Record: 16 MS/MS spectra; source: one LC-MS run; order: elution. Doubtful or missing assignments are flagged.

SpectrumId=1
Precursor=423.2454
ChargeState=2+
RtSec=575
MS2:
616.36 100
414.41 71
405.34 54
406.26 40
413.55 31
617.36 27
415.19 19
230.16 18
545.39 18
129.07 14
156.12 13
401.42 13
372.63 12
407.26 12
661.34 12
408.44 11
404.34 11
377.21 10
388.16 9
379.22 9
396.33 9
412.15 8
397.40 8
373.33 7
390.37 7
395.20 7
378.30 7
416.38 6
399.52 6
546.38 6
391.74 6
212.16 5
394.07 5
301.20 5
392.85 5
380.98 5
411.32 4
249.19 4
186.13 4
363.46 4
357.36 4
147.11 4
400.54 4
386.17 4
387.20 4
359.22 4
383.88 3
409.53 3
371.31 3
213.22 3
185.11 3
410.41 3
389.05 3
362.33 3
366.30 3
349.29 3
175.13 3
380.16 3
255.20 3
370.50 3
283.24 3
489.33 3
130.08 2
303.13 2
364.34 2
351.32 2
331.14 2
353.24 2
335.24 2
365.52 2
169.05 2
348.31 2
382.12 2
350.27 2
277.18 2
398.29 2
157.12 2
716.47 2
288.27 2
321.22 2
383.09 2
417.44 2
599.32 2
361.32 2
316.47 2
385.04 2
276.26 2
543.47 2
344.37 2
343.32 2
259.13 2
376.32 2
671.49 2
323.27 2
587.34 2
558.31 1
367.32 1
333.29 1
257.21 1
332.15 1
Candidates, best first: {"TKAEIQR": "good"}
Molecular formula: C35H64N12O12; Measured neutral mass: 844.476 Da; Stretches of unproven order: E4-I5
Assigned peaks: 175.13 y_1, 212.16 b_2-H2O, 230.16 b_2, 283.24 b_3-H2O, 301.20 b_3, 303.13 y_2, 372.63 y_6²⁺, 412.15 b_4-H2O, 414.41 precursor-H2O²⁺, 545.39 y_4, 546.38 y_4 isotope, 616.36 y_5, 617.36 y_5 isotope

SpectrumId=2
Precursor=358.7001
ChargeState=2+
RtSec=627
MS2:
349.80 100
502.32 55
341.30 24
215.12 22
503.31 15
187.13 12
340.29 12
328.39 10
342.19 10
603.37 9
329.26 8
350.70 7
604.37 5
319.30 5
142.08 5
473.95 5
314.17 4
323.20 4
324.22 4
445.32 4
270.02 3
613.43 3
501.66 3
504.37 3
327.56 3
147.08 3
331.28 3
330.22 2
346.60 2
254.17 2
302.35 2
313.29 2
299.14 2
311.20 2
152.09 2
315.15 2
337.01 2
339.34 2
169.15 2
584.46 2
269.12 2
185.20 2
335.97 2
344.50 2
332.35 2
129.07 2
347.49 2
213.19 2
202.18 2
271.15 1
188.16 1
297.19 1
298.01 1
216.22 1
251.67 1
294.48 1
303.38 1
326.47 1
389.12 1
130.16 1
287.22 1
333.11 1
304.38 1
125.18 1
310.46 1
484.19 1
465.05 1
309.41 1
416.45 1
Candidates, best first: {"LTGPSNK": "tentative"}
Measured neutral mass: 715.386 Da
Assigned peaks: 147.08 y_1, 187.13 a_2, 215.12 b_2, 254.17 b_3-H2O, 331.28 y_3-NH3, 341.30 a_4, 349.80 precursor-H2O²⁺, 445.32 y_4, 502.32 y_5, 503.31 y_5 isotope, 603.37 y_6

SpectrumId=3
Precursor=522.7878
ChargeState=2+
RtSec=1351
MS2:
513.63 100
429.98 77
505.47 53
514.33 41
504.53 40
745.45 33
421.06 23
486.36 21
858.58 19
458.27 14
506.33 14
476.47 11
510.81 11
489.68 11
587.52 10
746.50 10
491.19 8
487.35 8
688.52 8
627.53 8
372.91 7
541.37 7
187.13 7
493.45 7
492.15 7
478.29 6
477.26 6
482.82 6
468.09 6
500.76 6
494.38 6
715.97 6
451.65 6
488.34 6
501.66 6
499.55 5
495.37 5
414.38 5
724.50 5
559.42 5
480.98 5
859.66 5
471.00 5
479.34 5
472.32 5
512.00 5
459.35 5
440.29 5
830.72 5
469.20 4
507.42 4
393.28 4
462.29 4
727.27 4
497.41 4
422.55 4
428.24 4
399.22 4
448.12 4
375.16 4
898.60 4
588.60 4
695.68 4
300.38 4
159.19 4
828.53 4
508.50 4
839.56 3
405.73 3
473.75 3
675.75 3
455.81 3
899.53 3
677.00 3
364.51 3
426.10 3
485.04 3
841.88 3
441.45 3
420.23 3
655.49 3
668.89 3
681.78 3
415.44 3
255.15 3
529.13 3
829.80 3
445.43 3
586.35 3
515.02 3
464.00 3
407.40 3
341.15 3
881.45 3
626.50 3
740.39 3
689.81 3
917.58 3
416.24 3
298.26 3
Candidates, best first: {"SVIGTTPNQK": "good"}
Molecular formula: C44H77N13O16; Source protein: Large ribosomal subunit protein uL30 (rpmD, Q18CH8); Measured neutral mass: 1043.561 Da; Stretches of unproven order: S1-V2, P7-Q9
Assigned peaks: 159.19 a_2, 187.13 b_2, 300.38 b_3, 421.06 y_8-H2O²⁺, 429.98 y_8²⁺, 440.29 b_5-H2O, 458.27 b_5, 459.35 b_5 isotope, 486.36 y_4, 487.35 y_4 isotope, 513.63 precursor-H2O²⁺, 541.37 b_6-H2O, 559.42 b_6, 587.52 y_5, 588.60 y_5 isotope, 688.52 y_6, 745.45 y_7, 746.50 y_7 isotope, 858.58 y_8, 859.66 y_8 isotope, 898.60 b_9

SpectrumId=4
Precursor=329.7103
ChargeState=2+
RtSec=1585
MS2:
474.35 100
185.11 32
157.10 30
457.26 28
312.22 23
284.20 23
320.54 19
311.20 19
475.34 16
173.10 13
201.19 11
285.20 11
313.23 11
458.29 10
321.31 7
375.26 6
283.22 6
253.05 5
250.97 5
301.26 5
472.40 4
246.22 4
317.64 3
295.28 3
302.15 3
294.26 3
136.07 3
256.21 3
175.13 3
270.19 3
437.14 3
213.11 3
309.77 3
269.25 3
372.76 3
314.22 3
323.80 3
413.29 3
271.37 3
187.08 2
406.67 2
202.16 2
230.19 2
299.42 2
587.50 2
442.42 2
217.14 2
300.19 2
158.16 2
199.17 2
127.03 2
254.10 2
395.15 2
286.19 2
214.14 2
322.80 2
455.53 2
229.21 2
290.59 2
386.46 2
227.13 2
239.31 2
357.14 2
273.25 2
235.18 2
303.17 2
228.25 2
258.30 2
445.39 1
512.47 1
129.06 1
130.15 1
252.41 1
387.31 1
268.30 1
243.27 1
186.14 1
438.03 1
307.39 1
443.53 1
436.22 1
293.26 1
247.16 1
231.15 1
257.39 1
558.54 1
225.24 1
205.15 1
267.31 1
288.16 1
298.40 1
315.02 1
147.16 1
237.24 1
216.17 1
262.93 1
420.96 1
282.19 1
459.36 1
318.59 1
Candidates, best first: unassigned
Measured neutral mass: 657.406 Da

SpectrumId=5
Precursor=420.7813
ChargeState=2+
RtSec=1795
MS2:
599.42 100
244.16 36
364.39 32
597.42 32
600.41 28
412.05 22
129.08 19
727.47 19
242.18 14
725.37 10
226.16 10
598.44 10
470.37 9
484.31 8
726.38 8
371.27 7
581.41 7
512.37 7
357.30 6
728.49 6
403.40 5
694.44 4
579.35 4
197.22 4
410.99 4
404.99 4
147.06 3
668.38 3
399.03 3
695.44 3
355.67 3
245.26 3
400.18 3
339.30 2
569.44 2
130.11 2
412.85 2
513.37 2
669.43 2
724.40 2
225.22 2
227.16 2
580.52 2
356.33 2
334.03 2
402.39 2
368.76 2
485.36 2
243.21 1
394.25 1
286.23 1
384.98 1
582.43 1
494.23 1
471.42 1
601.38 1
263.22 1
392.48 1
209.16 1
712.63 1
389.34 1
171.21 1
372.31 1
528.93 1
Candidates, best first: {"IKELIPK": "good"}
Molecular formula: C40H73N9O10; Source protein: DNA-directed RNA polymerase subunit beta (rpoB, Q18CF1); Measured neutral mass: 839.548 Da; Stretches of unproven order: none
Assigned peaks: 129.08 y_1-H2O, 147.06 y_1, 226.16 y_2-H2O, 242.18 b_2, 244.16 y_2, 339.30 y_3-H2O, 357.30 y_3, 364.39 y_6²⁺, 371.27 b_3, 372.31 b_3 isotope, 412.05 precursor-H2O²⁺, 470.37 y_4, 471.42 y_4 isotope, 484.31 b_4, 485.36 b_4 isotope, 569.44 a_5, 579.35 b_5-H2O, 580.52 b_5-H2O isotope, 581.41 y_5-H2O, 597.42 b_5, 598.44 b_5 isotope, 599.42 y_5, 600.41 y_5 isotope, 694.44 b_6, 727.47 y_6, 728.49 y_6 isotope

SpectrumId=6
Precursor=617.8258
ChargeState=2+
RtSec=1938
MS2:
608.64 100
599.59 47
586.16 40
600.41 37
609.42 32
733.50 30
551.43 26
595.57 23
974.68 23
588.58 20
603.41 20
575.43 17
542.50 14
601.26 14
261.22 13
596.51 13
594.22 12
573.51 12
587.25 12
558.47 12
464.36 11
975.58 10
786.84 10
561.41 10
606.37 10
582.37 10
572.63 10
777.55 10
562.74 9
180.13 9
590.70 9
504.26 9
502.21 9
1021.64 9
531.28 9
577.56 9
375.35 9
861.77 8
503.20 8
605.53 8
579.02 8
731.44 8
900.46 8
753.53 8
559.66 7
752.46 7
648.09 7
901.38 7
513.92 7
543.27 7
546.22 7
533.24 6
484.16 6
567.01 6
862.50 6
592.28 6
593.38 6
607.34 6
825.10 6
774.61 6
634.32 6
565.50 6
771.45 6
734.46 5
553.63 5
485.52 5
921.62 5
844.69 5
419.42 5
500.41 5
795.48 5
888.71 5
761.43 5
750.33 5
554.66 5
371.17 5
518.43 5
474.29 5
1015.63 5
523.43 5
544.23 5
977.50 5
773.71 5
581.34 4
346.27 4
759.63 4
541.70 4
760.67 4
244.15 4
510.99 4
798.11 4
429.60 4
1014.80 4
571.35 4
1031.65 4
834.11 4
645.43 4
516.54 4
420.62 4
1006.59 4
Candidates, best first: {"IM[+15.9949]LQGTASNVGK": "fair"}
Measured neutral mass: 1233.637 Da
Assigned peaks: 261.22 b_2, 346.27 a_3, 474.29 a_4, 502.21 b_4, 504.26 y_5, 531.28 a_5, 542.50 b_5-NH3, 558.47 y_6-NH3, 561.41 y_11²⁺, 575.43 y_6, 608.64 precursor-H2O²⁺, 731.44 b_7, 733.50 y_8, 734.46 y_8 isotope, 861.77 y_9, 974.68 y_10, 975.58 y_10 isotope, 1031.65 b_10

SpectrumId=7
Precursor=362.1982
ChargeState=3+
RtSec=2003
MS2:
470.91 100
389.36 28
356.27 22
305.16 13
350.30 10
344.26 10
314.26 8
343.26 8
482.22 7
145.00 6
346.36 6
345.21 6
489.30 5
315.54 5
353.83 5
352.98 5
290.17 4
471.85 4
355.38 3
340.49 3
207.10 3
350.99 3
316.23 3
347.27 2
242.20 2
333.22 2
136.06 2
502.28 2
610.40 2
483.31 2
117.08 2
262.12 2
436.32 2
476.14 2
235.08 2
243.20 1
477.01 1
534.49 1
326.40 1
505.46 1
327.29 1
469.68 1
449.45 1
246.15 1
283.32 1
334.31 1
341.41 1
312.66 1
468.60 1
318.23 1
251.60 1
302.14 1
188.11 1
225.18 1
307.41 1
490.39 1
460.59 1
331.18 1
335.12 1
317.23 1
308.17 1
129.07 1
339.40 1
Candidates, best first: {"GSYFQNLKK": "fair"}
Measured neutral mass: 1083.573 Da
Assigned peaks: 136.06 immonium Y, 145.00 b_2, 290.17 b_3-H2O, 314.26 y_7³⁺, 356.27 precursor-H2O³⁺, 389.36 y_6²⁺, 470.91 y_7²⁺, 502.28 y_4

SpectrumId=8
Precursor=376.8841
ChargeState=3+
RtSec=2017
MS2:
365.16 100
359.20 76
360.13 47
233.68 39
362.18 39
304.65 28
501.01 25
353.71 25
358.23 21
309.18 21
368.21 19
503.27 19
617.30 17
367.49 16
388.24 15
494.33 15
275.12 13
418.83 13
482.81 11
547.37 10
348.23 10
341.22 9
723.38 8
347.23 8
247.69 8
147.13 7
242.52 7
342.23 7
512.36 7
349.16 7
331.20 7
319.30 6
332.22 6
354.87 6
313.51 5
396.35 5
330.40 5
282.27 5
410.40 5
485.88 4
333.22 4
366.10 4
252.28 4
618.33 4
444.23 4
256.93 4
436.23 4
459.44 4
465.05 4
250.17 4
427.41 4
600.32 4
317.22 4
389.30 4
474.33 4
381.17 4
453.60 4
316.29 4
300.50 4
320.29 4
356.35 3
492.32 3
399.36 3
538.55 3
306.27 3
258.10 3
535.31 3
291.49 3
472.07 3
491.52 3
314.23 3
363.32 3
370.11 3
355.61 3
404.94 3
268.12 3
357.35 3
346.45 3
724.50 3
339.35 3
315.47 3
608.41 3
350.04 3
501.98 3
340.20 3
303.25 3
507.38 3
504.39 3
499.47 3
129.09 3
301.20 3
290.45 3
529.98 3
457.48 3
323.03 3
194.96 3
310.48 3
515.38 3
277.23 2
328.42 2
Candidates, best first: {"ERLINDLQK": "good"}
Molecular formula: C48H85N15O16; Measured neutral mass: 1127.630 Da; Stretches of unproven order: E1-I4
Assigned peaks: 147.13 y_1, 275.12 y_2, 304.65 b_5-H2O²⁺, 309.18 y_5²⁺, 362.18 b_6-H2O²⁺, 388.24 y_3, 389.30 y_3 isotope, 418.83 b_7-H2O²⁺, 482.81 b_8-H2O²⁺, 494.33 b_4-H2O, 503.27 y_4, 504.39 y_4 isotope, 512.36 b_4, 617.30 y_5, 618.33 y_5 isotope, 723.38 b_6-H2O, 724.50 b_6-H2O isotope

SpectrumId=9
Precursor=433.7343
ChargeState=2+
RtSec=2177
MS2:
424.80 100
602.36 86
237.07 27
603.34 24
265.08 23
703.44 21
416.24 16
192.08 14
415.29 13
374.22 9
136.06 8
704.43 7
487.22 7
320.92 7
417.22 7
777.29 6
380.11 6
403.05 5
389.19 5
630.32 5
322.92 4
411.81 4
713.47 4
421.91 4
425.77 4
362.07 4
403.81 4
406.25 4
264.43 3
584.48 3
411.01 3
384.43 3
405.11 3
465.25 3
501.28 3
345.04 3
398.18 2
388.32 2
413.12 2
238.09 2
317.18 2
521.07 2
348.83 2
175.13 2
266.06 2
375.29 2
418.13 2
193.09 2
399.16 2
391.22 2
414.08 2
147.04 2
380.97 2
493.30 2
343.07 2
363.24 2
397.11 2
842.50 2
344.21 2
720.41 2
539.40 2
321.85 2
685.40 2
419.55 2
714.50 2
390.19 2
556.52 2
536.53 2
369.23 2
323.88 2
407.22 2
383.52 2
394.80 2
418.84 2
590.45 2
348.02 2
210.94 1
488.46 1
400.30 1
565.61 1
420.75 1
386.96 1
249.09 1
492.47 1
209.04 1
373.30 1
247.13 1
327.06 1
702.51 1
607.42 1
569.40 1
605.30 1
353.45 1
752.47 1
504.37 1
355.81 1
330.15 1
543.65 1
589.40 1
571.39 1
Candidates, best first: {"YTDLGGLK": "firm"}
Molecular formula: C39H63N9O13; Source protein: ABC-type transport system, iron-family extracellular substrate-binding protein (CD630_16500, Q186K4); Measured neutral mass: 865.454 Da; Stretches of unproven order: G6-K8
Assigned peaks: 237.07 a_2, 265.08 b_2, 317.18 y_3, 362.07 b_3-H2O, 374.22 y_4, 375.29 y_4 isotope, 380.11 b_3, 380.97 b_3 isotope, 424.80 precursor-H2O²⁺, 465.25 a_4, 487.22 y_5, 602.36 y_6, 603.34 y_6 isotope, 703.44 y_7, 704.43 y_7 isotope

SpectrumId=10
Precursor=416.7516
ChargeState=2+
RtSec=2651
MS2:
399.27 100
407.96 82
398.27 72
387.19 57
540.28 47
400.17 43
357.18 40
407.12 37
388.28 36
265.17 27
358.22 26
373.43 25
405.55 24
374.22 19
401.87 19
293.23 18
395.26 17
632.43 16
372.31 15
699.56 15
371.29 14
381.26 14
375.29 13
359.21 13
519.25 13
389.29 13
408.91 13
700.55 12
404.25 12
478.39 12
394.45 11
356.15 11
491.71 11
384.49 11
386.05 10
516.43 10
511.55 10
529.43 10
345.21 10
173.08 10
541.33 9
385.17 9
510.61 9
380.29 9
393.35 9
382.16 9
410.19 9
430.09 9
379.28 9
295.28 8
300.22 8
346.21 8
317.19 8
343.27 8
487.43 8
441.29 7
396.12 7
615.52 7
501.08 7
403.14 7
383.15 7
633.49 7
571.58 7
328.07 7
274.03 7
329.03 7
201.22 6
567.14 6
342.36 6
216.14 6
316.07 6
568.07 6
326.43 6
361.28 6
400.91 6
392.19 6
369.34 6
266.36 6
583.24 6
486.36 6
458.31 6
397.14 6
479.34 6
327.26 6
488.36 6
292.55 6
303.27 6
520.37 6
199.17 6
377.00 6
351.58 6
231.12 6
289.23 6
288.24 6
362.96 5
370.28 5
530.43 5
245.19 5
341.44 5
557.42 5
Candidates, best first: no confident match
Measured neutral mass: 831.489 Da

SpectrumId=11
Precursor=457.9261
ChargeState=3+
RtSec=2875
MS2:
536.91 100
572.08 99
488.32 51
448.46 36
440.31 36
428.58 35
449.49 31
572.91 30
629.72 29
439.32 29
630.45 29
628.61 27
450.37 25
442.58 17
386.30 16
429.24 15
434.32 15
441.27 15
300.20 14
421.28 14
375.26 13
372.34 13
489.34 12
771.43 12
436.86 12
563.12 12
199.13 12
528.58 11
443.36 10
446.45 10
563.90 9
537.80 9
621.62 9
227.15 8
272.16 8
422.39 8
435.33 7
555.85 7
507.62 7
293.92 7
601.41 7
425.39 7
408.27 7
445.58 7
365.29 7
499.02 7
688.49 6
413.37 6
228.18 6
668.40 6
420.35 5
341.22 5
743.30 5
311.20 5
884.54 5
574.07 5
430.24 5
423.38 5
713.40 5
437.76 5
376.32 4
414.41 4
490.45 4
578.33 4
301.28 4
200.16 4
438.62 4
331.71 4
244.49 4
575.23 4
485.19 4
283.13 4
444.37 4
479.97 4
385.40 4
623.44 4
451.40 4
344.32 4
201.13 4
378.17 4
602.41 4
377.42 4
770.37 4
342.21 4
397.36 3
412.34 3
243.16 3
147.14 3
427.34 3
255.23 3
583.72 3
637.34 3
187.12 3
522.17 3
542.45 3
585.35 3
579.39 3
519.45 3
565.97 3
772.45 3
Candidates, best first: {"LWNKNDILVEK": "good"}
Molecular formula: C63H102N16O18; Source protein: ATP-dependent helicase/nuclease subunit A (addA, Q18AN9); Measured neutral mass: 1370.756 Da; Stretches of unproven order: N3-K4, N5-D6, V9-E10
Assigned peaks: 147.14 y_1, 300.20 b_2, 375.26 y_3, 376.32 y_3 isotope, 386.30 b_6²⁺ or a_3, 488.32 y_4, 489.34 y_4 isotope, 536.91 y_9²⁺, 542.45 b_4, 601.41 y_5, 629.72 y_10²⁺, 771.43 b_6, 772.45 b_6 isotope, 884.54 b_7

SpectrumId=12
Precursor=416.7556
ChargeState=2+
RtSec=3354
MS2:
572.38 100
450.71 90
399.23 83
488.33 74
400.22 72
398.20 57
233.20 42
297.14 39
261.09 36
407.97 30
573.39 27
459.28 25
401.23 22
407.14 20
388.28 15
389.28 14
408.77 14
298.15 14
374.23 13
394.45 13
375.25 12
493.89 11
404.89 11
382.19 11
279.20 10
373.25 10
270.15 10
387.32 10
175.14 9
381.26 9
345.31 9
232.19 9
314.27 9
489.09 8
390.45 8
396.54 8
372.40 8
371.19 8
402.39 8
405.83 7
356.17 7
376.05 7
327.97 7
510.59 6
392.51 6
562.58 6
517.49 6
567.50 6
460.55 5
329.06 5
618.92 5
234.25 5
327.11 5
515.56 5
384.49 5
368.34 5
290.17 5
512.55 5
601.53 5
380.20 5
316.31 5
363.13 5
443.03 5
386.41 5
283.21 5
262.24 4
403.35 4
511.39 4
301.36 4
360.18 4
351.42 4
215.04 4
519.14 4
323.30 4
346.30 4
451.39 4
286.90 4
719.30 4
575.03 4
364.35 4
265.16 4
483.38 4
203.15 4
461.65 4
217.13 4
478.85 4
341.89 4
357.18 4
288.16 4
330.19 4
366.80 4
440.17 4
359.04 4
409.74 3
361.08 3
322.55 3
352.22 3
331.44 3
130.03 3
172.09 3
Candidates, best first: {"LFINIGR": "good"}
Molecular formula: C39H65N11O9; Measured neutral mass: 831.497 Da; Stretches of unproven order: L1-F2
Assigned peaks: 175.14 y_1, 232.19 y_2, 233.20 a_2, 261.09 b_2, 345.31 y_3, 374.23 b_3, 407.97 precursor-H2O²⁺, 459.28 y_4, 488.33 b_4, 572.38 y_5, 573.39 y_5 isotope

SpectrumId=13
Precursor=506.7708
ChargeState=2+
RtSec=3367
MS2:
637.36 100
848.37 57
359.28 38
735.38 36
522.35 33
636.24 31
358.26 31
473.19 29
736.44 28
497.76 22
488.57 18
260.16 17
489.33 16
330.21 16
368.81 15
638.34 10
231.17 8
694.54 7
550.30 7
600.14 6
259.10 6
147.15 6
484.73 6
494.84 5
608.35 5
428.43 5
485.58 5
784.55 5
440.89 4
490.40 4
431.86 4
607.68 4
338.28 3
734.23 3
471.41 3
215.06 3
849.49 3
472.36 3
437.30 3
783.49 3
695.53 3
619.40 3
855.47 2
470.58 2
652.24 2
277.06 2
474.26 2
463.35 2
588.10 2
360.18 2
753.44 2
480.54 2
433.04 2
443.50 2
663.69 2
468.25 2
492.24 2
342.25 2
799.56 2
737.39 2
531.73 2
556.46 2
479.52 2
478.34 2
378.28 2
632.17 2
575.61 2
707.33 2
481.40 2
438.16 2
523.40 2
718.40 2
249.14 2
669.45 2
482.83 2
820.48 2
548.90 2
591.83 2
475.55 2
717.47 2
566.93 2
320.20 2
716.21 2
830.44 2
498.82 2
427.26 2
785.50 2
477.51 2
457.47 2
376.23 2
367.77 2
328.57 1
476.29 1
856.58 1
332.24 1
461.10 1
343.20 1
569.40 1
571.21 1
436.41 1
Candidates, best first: {"EFVDYVIK": "good"}
Molecular formula: C49H73N9O14; Measured neutral mass: 1011.527 Da; Stretches of unproven order: E1-F2
Assigned peaks: 147.15 y_1, 259.10 b_2-H2O, 260.16 y_2, 277.06 b_2, 342.25 y_3-NH3, 358.26 b_3-H2O, 359.28 y_3, 360.18 y_3 isotope, 368.81 y_6²⁺, 473.19 b_4-H2O, 474.26 b_4-H2O isotope, 497.76 precursor-H2O²⁺, 522.35 y_4, 523.40 y_4 isotope, 619.40 y_5-H2O, 636.24 b_5-H2O, 637.36 y_5, 638.34 y_5 isotope, 735.38 b_6-H2O, 736.44 y_6, 737.39 y_6 isotope, 753.44 b_6, 848.37 b_7-H2O, 849.49 b_7-H2O isotope

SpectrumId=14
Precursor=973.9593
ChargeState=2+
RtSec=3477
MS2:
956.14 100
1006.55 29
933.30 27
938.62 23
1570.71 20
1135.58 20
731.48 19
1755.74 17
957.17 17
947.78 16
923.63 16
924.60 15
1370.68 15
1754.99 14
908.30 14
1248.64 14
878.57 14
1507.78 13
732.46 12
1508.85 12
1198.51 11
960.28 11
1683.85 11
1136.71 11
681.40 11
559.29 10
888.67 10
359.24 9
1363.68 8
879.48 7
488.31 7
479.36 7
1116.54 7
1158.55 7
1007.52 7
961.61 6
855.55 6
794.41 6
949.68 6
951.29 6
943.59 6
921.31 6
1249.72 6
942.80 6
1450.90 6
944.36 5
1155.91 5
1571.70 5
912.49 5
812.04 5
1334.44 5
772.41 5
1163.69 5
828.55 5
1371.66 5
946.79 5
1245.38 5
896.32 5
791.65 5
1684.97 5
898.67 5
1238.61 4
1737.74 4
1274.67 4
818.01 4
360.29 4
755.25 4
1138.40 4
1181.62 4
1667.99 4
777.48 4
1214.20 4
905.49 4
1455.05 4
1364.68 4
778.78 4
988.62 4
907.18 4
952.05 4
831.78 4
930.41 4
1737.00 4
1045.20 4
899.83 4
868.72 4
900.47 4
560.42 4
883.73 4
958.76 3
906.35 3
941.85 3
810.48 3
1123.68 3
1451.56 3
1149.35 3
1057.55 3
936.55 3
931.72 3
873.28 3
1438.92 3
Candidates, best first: no confident match
Measured neutral mass: 1945.904 Da

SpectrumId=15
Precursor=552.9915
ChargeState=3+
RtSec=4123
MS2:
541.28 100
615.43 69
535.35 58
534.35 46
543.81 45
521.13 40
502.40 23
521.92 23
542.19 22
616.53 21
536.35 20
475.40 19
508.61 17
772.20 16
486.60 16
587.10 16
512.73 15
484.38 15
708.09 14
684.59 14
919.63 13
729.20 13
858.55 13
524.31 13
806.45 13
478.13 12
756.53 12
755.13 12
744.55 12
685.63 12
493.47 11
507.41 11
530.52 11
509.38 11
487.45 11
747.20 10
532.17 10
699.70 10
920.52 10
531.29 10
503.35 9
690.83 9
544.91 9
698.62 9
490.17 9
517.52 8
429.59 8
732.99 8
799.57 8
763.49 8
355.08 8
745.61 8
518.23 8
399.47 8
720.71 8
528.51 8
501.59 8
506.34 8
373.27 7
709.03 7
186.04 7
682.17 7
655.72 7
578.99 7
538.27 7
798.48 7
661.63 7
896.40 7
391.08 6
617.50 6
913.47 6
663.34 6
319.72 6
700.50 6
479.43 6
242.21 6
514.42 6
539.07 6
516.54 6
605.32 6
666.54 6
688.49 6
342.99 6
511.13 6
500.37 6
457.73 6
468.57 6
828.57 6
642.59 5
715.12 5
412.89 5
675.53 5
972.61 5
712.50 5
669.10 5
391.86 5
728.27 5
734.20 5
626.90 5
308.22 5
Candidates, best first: unknown
Measured neutral mass: 1655.953 Da

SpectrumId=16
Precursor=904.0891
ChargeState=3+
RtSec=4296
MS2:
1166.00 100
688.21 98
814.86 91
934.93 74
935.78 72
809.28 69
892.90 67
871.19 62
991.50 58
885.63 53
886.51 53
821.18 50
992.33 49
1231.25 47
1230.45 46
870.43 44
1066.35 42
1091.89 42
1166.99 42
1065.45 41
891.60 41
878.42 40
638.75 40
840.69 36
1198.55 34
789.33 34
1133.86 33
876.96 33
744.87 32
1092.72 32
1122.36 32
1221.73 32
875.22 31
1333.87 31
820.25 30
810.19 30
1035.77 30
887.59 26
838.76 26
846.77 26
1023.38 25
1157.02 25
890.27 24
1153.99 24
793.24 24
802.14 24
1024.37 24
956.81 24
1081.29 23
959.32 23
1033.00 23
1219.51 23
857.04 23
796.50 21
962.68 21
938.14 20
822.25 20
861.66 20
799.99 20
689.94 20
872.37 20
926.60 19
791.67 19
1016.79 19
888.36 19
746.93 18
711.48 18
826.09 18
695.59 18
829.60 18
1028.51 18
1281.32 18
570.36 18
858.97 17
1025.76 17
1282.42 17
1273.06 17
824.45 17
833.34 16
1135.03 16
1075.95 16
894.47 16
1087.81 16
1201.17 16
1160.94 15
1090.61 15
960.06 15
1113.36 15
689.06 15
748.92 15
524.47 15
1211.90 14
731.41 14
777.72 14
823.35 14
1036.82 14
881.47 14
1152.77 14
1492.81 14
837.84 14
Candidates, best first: not identified
Measured neutral mass: 2709.245 Da

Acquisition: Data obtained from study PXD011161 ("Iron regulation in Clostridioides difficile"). Derived from Clostridioides difficile 050-P50-2011. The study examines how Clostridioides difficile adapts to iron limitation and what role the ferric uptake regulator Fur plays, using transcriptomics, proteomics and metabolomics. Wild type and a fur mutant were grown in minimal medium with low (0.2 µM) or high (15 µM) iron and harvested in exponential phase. The digest was prepared with trypsin. Mass spectrometer: LTQ Orbitrap Elite. Fragmentation method: CID. The fragment scans are low resolution (about ±0.5 m/z).